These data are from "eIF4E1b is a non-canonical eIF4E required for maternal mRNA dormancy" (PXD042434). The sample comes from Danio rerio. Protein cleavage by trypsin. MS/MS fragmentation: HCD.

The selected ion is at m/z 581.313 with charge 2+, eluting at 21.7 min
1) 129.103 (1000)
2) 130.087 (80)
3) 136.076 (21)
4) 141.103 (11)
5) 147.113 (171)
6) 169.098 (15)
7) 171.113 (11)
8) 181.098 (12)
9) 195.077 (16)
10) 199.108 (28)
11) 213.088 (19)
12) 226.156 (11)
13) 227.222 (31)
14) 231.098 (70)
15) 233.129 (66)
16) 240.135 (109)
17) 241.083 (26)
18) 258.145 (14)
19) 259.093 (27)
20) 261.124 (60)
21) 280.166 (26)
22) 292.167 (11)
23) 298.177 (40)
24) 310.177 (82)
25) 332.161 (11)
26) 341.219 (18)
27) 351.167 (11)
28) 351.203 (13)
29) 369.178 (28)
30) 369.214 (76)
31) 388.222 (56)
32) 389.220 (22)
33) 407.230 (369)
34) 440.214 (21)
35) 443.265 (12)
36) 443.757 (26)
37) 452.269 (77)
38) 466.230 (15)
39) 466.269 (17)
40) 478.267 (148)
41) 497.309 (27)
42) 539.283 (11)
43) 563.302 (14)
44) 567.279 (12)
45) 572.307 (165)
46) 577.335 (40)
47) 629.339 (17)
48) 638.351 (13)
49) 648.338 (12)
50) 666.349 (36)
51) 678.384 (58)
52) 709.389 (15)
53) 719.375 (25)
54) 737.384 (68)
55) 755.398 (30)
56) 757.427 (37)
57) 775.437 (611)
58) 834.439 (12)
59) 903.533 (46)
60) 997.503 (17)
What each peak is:
m/z 129.103: y1-18
m/z 775.437: y7
m/z 407.230: y3
m/z 147.113: y1
m/z 572.307: parent-18^2+
m/z 478.267: y4
m/z 240.135: internal-EK-18
m/z 310.177: y2
m/z 130.087: y1-17
m/z 452.269: y8^2+
m/z 369.214: internal-PTVA
m/z 231.098: a2
m/z 737.384: b7-18
m/z 233.129: internal-PY-28
m/z 261.124: internal-PY
m/z 678.384: y6
m/z 388.222: y7^2+
m/z 903.533: y8
m/z 577.335: y5
m/z 298.177: internal-PTV
m/z 757.427: y7-18
m/z 666.349: b6-18
m/z 755.398: b7
m/z 199.108: internal-PT
m/z 369.178: b3-18
m/z 259.093: b2
m/z 280.166: internal-PTV-18
m/z 241.083: b2-18
m/z 443.757: y8-17^2+
m/z 389.220: y3-18
m/z 136.076: Imm-Y
m/z 466.269: internal-PTVAP
m/z 997.503: b9-18
m/z 169.098: internal-AP
m/z 466.230: b4-18
m/z 258.145: internal-EK
m/z 834.439: b8-18
m/z 181.098: internal-PT-18
m/z 567.279: b5-18
m/z 443.265: y8-18^2+
m/z 292.167: y2-18
m/z 171.113: internal-VA
m/z 141.103: internal-AP-28
m/z 332.161: internal-APY
m/z 226.156: internal-KP
Top candidate: EEKPTVAPYK
Confidence in the match: 99%
Modified residues: none; Monoisotopic mass: 1160.6077 Da; Bonds covered: 8 of 9; Protein: Reticulon (rtn4a, Q4G5W2); Order taken from the database: none